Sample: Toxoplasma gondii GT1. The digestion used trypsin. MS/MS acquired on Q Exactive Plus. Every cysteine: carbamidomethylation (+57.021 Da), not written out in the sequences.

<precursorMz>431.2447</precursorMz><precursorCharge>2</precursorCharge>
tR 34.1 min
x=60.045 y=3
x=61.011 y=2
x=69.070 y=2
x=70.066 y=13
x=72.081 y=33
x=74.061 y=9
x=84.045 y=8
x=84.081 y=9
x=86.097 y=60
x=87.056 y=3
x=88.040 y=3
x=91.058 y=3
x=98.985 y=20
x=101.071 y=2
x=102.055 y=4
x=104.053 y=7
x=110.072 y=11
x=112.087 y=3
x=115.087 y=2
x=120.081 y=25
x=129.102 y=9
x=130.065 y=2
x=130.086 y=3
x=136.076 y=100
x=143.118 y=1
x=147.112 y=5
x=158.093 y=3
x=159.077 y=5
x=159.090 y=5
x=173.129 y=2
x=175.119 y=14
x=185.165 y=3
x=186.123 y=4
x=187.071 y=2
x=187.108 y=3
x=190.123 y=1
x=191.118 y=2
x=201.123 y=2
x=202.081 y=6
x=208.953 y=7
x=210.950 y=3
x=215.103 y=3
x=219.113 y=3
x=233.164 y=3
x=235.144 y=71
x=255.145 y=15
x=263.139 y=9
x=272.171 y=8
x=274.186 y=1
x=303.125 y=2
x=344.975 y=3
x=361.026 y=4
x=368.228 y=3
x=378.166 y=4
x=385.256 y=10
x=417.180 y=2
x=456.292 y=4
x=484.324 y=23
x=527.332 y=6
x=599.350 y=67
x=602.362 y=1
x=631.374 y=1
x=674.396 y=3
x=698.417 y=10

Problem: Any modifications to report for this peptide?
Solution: Modifications to report: none.

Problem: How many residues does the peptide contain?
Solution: The peptide is 7 residues long.

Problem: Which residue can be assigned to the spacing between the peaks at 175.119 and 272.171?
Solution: Gap of 97.052 observed, consistent with residue mass 97.053 for proline (P).

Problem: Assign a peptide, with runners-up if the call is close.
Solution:
1) YVDVLPR [99%]

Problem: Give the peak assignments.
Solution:
- y1+, 175.12
- y2+, 272.17
- y3+, 385.26
- y4+, 484.32
- y5+, 599.35
- y6+, 698.42
- b2+, 263.14
- b3+, 378.17
- y1-NH3+, 158.09
- y2-NH3+, 255.15
- y3-NH3+, 368.23
- a2+, 235.14
- int VD-CO, 187.11
- int VD, 215.10
- immonium P, 70.07
- immonium V, 72.08
- immonium L/I, 86.10
- immonium D, 88.04
- immonium R-NH3, 112.09
- immonium Y, 136.08

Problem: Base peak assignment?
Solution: mz=136.076; ion=immonium Y; description=the immonium ion of tyrosine